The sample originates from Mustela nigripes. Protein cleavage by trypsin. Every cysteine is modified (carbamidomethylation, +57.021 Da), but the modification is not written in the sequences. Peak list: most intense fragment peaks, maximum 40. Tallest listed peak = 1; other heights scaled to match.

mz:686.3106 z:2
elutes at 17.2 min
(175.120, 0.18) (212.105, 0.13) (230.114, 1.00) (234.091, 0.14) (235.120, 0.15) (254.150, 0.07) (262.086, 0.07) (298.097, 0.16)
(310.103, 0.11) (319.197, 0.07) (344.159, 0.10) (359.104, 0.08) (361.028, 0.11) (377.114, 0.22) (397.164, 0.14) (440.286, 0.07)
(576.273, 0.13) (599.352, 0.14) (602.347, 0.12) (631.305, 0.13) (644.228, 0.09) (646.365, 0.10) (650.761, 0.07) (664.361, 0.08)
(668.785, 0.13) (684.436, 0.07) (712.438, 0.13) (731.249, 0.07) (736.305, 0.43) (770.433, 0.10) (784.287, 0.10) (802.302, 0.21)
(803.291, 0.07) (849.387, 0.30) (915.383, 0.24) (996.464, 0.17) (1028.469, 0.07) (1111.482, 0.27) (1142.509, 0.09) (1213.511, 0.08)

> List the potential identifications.
1. CHVSCSALLNPN | firm

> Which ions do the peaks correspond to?
230.114 y2
915.383 b8
802.302 b7
298.097 b2
397.164 b3
212.105 y2-H2O
784.287 b7-H2O
344.159 y3
644.228 b5
1142.509 b10
1028.469 b9

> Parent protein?
Lysozyme-like protein 4 isoform X1 (LYZL4, A0A8U0SWC1, Mustela putorius), residues 125 to 136.